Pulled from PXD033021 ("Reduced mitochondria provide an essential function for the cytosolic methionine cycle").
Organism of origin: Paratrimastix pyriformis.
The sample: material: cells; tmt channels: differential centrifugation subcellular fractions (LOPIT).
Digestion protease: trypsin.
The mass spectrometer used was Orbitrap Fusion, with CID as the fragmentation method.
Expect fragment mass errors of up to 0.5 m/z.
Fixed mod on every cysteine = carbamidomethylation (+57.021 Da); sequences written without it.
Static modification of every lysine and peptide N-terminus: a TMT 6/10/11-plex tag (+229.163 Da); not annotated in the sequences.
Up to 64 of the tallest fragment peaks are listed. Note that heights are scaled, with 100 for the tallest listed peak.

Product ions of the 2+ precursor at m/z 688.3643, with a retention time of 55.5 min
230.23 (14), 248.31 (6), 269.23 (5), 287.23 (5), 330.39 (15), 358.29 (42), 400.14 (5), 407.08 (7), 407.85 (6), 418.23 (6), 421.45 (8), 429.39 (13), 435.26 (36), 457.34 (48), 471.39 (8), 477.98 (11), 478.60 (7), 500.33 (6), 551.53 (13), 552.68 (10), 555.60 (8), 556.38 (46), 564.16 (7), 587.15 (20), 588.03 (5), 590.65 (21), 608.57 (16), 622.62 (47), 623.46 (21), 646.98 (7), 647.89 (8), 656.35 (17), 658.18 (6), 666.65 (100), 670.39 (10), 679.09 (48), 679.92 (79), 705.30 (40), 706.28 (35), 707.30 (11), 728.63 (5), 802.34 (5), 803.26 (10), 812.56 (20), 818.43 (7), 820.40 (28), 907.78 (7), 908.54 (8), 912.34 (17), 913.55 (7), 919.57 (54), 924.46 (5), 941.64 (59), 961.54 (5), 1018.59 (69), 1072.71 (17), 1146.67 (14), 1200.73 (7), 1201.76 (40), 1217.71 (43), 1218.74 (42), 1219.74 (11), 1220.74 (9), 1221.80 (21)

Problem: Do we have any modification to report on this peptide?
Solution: No, none to report.

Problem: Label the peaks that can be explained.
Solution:
y2-NH3	287.23
a1	330.39
b1	358.29
y3-NH3	418.23
a2	429.39
y3	435.26
b2	457.34
b3	556.38
parent-H2O²⁺	679.09
y6-H2O	802.34
b5	812.56
y6	820.40
y7	919.57
b6-NH3	924.46
b6	941.64
y8	1018.59
b7	1072.71
b8	1201.76

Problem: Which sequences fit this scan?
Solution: QVVQQEMER, 0.99

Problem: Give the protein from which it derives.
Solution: Uncharacterized protein (PAPYR_9429, A0ABQ8UFH7), residues 75 to 83.

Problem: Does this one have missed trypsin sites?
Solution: Count: 0.

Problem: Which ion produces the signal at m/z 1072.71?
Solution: m/z 1072.71 is assigned as b7, that is, the first 7 residues (QVVQQEM), charge 1+.